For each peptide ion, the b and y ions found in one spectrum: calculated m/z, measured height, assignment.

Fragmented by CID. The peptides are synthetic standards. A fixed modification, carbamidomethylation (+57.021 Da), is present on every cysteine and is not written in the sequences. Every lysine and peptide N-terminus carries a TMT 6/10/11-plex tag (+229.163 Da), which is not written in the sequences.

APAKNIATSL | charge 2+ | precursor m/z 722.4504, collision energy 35
(1143.693, 69.0) <y9+>;
(1124.719, 4.0) <b7+>;
(1053.682, 4.0) <b6+>;
(1046.641, 2.0) <y8+>;
(975.604, 4.0) <y7+>;
(940.598, 4.0) <b5+>;
(826.555, 3.0) <b4+>;
(656.903, 24.0) <b9++>;
(613.387, 78.0) <b8++>;
(572.350, 12.0) <y9++>;
(562.863, 100.0) <b7++>;
(527.345, 66.0) <b6++>;
(469.297, 2.0) <b3+>;
(398.260, 1.0) <b2+>

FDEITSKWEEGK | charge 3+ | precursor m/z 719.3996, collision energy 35
(1422.799, 4.0) <y8+>;
(1321.752, 2.0) <y7+>;
(1279.730, 4.0) <b7+>;
(1234.720, 2.0) <y6+>;
(922.472, 10.0) <b6+>;
(890.962, 54.0) <b11++>;
(877.462, 37.0) <y5+>;
(862.451, 87.0) <b10++>;
(835.440, 11.0) <b5+>;
(832.967, 92.0) <y10++>;
(797.930, 100.0) <b9++>;
(768.445, 63.0) <y9++>;
(734.392, 14.0) <b4+>;
(733.408, 26.0) <b8++>;
(711.903, 23.0) <y8++>;
(691.382, 43.0) <y4+>;
(661.379, 29.0) <y7++>;
(640.369, 98.0) <b7++>;
(621.308, 40.0) <b3+>;
(617.863, 18.0) <y6++>;
(562.340, 54.0) <y3+>;
(492.266, 91.0) <b2+>;
(433.297, 56.0) <y2+>;
(377.239, 12.0) <b1+>;
(376.276, 9.0) <y1+>

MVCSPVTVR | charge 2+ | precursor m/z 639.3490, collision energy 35
(1103.579, 24.0) <b8+>;
(1004.511, 45.0) <b7+>;
(917.487, 100.0) <y8+>;
(903.463, 65.0) <b6+>;
(818.419, 85.0) <y7+>;
(804.395, 2.0) <b5+>;
(707.342, 87.0) <b4+>;
(658.388, 28.0) <y6+>;
(620.310, 40.0) <b3+>;
(571.356, 25.0) <y5+>;
(474.303, 2.0) <y4+>;
(460.279, 47.0) <b2+>;
(459.247, 3.0) <y8++>;
(375.235, 6.0) <y3+>;
(361.211, 74.0) <b1+>;
(274.187, 5.0) <y2+>

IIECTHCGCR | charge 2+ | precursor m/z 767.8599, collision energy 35
(1360.601, 12.0) <b9+>;
(1200.570, 2.0) <b8+>;
(1192.466, 100.0) <y9+>;
(1143.549, 7.0) <b7+>;
(1079.382, 58.0) <y8+>;
(983.518, 27.0) <b6+>;
(950.339, 65.0) <y7+>;
(846.459, 23.0) <b5+>;
(790.308, 19.0) <y6+>;
(745.412, 55.0) <b4+>;
(689.261, 63.0) <y5+>;
(680.804, 13.0) <b9++>;
(600.789, 13.0) <b8++>;
(596.736, 9.0) <y9++>;
(585.381, 55.0) <b3+>;
(572.278, 12.0) <b7++>;
(552.202, 23.0) <y4+>;
(540.194, 1.0) <y8++>;
(492.263, 10.0) <b6++>;
(475.673, 2.0) <y7++>;
(456.338, 33.0) <b2+>;
(392.171, 11.0) <y3+>;
(343.254, 57.0) <b1+>;
(335.150, 2.0) <y2+>